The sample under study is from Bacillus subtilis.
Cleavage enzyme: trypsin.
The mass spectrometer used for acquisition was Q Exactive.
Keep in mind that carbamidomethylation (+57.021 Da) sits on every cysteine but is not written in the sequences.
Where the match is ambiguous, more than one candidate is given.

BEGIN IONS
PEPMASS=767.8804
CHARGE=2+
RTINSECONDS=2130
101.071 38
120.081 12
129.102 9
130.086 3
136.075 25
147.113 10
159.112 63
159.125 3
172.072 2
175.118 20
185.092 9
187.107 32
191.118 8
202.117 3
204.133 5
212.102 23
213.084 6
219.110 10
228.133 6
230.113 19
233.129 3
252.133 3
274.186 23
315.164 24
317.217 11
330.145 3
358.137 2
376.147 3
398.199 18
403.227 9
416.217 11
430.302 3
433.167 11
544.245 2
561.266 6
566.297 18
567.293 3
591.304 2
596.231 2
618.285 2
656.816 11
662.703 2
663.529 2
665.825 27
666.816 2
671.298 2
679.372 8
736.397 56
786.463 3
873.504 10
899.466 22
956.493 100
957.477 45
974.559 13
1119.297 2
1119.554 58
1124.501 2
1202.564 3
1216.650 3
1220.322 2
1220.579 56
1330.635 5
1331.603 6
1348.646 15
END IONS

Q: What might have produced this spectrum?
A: SVQTYGYGLYEVR
Confidence in the match: 99%

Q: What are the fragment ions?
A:
m/z 101.071: immonium Q
m/z 136.075: immonium Y
m/z 159.112: a2
m/z 175.118: y1
m/z 187.107: b2
m/z 202.117: QT-CO internal
m/z 212.102: QT-H2O internal
m/z 228.133: VQ internal
m/z 230.113: QT internal
m/z 274.186: y2
m/z 315.164: b3
m/z 398.199: b4-H2O
m/z 403.227: y3
m/z 416.217: b4
m/z 561.266: b5-H2O
m/z 566.297: y4
m/z 618.285: b6-H2O
m/z 665.825: y11-H2O^2
m/z 679.372: y5
m/z 736.397: y6
m/z 899.466: y7
m/z 956.493: y8
m/z 1119.554: y9
m/z 1202.564: y10-H2O
m/z 1220.579: y10
m/z 1330.635: y11-H2O
m/z 1331.603: y11-NH3
m/z 1348.646: y11

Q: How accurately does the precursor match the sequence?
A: Error -0.1 ppm vs. calculated m/z 767.8805.

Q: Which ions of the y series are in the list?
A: y1, y2, y3, y4, y5, y6, y7, y8, y9, y10 and y11.

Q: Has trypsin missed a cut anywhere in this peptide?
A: Missed sites: 0.

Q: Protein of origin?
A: Beta-glucanase (bglS, P04957), residues 94 to 106.